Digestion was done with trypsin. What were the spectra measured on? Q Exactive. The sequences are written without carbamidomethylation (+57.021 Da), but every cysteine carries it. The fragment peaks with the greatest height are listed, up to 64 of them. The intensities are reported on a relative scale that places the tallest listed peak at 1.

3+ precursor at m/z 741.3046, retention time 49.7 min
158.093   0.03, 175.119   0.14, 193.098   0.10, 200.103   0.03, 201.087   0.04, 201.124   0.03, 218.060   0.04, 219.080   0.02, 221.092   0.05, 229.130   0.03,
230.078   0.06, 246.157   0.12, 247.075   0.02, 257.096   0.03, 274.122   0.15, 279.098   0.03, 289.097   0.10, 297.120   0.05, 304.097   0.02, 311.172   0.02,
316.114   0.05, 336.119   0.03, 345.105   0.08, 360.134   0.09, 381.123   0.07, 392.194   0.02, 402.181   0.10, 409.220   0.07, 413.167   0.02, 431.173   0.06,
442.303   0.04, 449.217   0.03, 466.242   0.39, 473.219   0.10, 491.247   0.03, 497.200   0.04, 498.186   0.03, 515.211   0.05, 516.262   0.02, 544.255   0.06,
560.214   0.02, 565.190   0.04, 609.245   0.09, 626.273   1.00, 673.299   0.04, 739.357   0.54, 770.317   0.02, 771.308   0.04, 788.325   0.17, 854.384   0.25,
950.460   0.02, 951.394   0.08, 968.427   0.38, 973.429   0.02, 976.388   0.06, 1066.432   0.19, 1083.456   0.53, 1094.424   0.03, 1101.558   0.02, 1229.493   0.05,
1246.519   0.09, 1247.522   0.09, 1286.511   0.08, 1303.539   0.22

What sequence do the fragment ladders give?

Neutral mass 2220.892 Da (precursor m/z 741.3046, 3+).

y ions: C-terminus first, starting mass water plus a proton (19.018):
y1 175.119: +156.101 = R
y2 246.157: +71.038 = A
y3 409.220: +163.063 = Y
y4 466.242: +57.022 = G
y5 626.273: +160.031 = C(+57.02)
y6 739.357: +113.084 = L/I
y7 854.384: +115.027 = D
y8 968.427: +114.043 = N
y9 1083.456: +115.029 = D
y10 1246.519: +163.063 = Y
y11 1303.539: +57.020 = G
Mass difference, last y ion to MH+: 918.36 = an unresolved gap

The b ions, taken from the N-terminus, build up from a proton (1.007):
b2 274.122: +273.115 = a mass that would fit C(+57.02) + L/I, or S + W
b3 402.181: +128.059 = Q
b4 473.219: +71.038 = A
b5 544.255: +71.036 = A
b6 673.299: +129.044 = E
b7 788.325: +115.026 = D
b9 976.388: +188.063 = a mass that would fit G + M, or S + T

Across the two ladders, b 788.325 to the complement of y 1303.539: 131.04 = M

Result: [gap 273.115]QAAEDMGYDNDLCGYAR, incomplete where a mass is shown. L stands for leucine or isoleucine, which have the same mass.

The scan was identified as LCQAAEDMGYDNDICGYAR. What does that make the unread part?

The gap of 273.115 is LC(+57.02), calculated 273.115.
Whole peptide: calculated 2220.887 Da, measured 2220.892.

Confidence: 0.99
Fragment assignments: 158.093 = y_1-NH3 | 175.119 = y_1 | 193.098 = GY-CO internal | 200.103 = QA internal | 201.087 = AE internal | 218.060 = CG internal | 219.080 = DM-CO internal | 221.092 = GY internal | 229.130 = y_2-NH3 | 230.078 = DN internal | 246.157 = y_2 | 247.075 = DM internal | 274.122 = b_2 | 279.098 = YD internal | 289.097 = CQ internal | 304.097 = DMG internal | 316.114 = AED internal | 336.119 = GYD internal | 345.105 = DND internal | 360.134 = CQA internal | 381.123 = CGY internal | 392.194 = y_3-NH3 | 402.181 = b_3 | 409.220 = y_3 | 431.173 = CQAA internal | 449.217 = y_4-NH3 | 466.242 = y_4 | 473.219 = b_4 | 516.262 = a_5 | 544.255 = b_5 | 609.245 = y_5-NH3 | 626.273 = y_5 | 673.299 = b_6 | 739.357 = y_6 | 770.317 = b_7-H2O | 788.325 = b_7 | 854.384 = y_7 | 951.394 = y_8-NH3 | 968.427 = y_8 | 976.388 = b_9 | 1066.432 = y_9-NH3 | 1083.456 = y_9 | 1229.493 = y_10-NH3 | 1246.519 = y_10 | 1247.522 = y_10 M+1 | 1286.511 = y_11-NH3 | 1303.539 = y_11